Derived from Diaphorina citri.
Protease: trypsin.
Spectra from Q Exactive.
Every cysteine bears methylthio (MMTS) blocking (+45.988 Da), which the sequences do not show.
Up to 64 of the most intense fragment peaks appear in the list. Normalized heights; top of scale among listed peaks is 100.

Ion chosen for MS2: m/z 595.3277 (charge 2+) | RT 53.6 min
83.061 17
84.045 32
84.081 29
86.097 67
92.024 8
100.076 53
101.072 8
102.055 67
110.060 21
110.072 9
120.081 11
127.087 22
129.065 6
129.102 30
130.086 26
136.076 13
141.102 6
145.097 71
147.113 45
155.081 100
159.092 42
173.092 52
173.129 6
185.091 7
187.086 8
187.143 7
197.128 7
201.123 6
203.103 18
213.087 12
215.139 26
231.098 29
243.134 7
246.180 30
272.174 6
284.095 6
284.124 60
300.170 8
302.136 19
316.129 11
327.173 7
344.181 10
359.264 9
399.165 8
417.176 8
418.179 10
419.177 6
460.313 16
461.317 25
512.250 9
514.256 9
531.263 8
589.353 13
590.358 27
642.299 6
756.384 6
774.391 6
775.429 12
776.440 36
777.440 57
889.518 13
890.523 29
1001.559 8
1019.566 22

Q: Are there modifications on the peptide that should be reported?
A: No modification to report.

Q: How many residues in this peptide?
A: 10 amino acid residues.

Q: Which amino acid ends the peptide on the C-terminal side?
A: Lysine (K)

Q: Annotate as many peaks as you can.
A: 147.113 -> y1 +K, 246.180 -> y2 +V, 359.264 -> y3 +I, 460.313 -> y4 +T, 589.353 -> y5 +E, 775.429 -> y6 +W, 173.092 -> b2 +AT, 302.136 -> b3 +E, 129.102 -> y1-H2O, 130.086 -> y1-NH3, 155.081 -> b2-H2O, 284.124 -> b3-H2O, 145.097 -> a2, 187.143 -> internal-TI-CO, 197.128 -> internal-TI-H2O, 203.103 -> internal-TE-CO, 213.087 -> internal-TE-H2O, 215.139 -> internal-TI, 231.098 -> internal-TE, 243.134 -> internal-EL, 272.174 -> internal-LW-CO, 300.170 -> internal-LW, 316.129 -> internal-WE, 344.181 -> internal-TEL, 399.165 -> internal-WET-H2O, 417.176 -> internal-WET, 84.045 -> imm E-H2O, 84.081 -> imm K-NH3, 86.097 -> imm L/I, 102.055 -> imm E, 159.092 -> imm W

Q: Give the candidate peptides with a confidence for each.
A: ATELWETIVK
ID confidence: 99%

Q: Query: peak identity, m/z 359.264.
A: You are looking at y3 at m/z 359.264, which corresponds to the last 3 residues (IVK), charge 1+.

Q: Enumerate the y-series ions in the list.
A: y1, y2, y3, y4, y5 and y6.

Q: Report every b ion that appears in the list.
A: b2 and b3.